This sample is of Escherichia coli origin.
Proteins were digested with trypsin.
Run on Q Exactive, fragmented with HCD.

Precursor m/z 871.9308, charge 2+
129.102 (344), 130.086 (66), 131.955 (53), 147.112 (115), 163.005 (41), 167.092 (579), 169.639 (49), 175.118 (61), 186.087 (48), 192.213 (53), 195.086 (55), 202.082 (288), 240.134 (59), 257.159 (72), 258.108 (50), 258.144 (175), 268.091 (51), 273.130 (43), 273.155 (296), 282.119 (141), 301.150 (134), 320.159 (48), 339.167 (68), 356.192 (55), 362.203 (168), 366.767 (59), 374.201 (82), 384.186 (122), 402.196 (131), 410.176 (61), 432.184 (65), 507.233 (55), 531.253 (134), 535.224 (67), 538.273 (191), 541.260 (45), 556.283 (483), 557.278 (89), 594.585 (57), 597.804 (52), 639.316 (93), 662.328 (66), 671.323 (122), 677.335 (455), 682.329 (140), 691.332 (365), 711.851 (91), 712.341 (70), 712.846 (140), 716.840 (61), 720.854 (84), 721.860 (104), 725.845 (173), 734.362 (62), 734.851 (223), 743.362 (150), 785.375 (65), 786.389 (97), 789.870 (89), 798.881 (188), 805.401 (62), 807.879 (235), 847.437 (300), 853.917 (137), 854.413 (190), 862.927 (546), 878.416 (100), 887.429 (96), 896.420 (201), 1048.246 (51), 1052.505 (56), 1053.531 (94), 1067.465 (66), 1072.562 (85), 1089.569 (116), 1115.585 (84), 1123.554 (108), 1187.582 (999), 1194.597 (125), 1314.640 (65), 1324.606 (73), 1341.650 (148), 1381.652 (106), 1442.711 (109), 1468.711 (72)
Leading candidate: SGGVTFAARPQDH[Carbamidomethyl]SQK
Match confidence: 0.90
Modifications: carbamidomethylation on H13
Theoretical neutral mass: 1741.8496 Da
Mass error: -1.5 ppm
Source protein: Large ribosomal subunit protein uL4 (rplD, P60725)
Taxon: Escherichia coli
Precursor neutral mass: 1741.847 Da
Residues whose order the peaks leave open: S1-G3, P10-Q11
Fragment annotation: 129.102 y1-H2O | 130.086 y1-NH3 | 147.112 y1 | 202.082 b3 | 257.159 y2-H2O | 258.144 y2-NH3 | 273.155 a4 | 282.119 internal-H[Carbamidomethyl]S | 301.150 b4 | 320.159 internal-TFA | 362.203 y3 | 374.201 a5 | 384.186 b5-H2O | 402.196 b5 | 410.176 internal-H[Carbamidomethyl]SQ | 531.253 b6-H2O | 535.224 internal-PQDH[Carbamidomethyl] | 538.273 y4-H2O | 556.283 y4 | 597.804 y10(2+) | 662.328 y11-H2O(2+) | 671.323 y5 | 682.329 b13-H2O(2+) | 691.332 b8 | 712.846 y12-H2O(2+) | 721.860 y12(2+) | 725.845 b14-H2O(2+) | 734.851 b14(2+) | 789.870 b15-H2O(2+) | 798.881 b15(2+) | 847.437 b9 | 862.927 precursor-H2O(2+) | 878.416 y7-H2O | 896.420 y7 | 1052.505 y8 | 1072.562 b11 | 1123.554 y9 | 1187.582 b12 | 1194.597 y10 | 1341.650 y11 | 1381.652 b13 | 1442.711 y12 | 1468.711 b14